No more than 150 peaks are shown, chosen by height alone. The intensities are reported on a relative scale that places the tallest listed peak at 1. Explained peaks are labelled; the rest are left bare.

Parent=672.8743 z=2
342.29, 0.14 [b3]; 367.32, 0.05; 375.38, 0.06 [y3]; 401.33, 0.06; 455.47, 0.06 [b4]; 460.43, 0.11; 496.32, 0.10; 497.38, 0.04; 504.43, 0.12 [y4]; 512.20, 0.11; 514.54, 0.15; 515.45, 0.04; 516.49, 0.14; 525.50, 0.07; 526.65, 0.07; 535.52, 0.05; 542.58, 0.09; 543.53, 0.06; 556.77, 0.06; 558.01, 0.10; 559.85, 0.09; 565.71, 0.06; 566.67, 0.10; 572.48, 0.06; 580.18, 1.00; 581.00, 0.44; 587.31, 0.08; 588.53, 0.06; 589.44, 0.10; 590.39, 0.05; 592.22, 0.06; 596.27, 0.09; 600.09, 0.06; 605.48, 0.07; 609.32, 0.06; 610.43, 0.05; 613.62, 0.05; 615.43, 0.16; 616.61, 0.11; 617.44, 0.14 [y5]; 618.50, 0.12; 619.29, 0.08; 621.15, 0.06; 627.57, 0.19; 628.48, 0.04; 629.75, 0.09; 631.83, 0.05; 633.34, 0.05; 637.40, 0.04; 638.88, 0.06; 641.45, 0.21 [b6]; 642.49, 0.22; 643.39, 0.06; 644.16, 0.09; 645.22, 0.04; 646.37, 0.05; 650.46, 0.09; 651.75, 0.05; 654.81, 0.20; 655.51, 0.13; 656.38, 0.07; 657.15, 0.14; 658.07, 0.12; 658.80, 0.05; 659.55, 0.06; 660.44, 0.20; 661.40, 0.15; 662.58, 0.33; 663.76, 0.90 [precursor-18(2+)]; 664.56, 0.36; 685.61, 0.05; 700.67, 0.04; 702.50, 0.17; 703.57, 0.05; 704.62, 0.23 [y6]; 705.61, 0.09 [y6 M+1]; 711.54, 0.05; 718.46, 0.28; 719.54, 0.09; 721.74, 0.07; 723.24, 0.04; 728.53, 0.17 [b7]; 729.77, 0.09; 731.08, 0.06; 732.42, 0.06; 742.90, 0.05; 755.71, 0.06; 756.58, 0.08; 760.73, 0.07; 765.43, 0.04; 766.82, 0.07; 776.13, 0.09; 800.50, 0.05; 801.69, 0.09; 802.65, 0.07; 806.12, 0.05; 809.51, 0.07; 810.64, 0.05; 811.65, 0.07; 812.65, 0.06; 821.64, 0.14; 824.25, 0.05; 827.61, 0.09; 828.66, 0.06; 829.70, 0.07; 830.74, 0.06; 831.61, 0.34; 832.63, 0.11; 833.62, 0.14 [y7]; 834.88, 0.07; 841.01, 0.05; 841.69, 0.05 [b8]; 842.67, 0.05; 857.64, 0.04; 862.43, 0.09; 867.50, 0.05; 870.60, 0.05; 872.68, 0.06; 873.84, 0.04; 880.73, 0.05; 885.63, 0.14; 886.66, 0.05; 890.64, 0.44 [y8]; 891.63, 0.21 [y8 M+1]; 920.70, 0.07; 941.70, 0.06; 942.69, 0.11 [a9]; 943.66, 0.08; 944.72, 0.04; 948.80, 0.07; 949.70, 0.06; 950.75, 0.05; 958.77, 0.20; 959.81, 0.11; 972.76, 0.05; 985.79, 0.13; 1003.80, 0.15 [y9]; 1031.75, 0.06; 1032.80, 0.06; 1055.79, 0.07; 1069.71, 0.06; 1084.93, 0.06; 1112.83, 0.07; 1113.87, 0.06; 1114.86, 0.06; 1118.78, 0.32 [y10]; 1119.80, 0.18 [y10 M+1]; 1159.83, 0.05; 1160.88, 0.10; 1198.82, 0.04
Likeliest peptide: LIDLGESLETVR
How sure: 0.99
Mods: none
Monoisotopic mass: 1343.7296 Da
Backbone bonds with an ion: 8 of 11
Source protein: AMP-dependent synthetase/ligase domain-containing protein (SELMODRAFT_141243, D8QV47)
Protein's organism: Selaginella moellendorffii
Measured neutral mass: 1343.734 Da

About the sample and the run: Derived from Selaginella moellendorffii. Sample details: run type: fraction series; material: green tissue; extract: native protein extract, size exclusion chromatography; fraction: SEC fraction 12. The protease here was trypsin. Instrument: Orbitrap Fusion Lumos. MS2 resolution: low (0.5 m/z tolerance).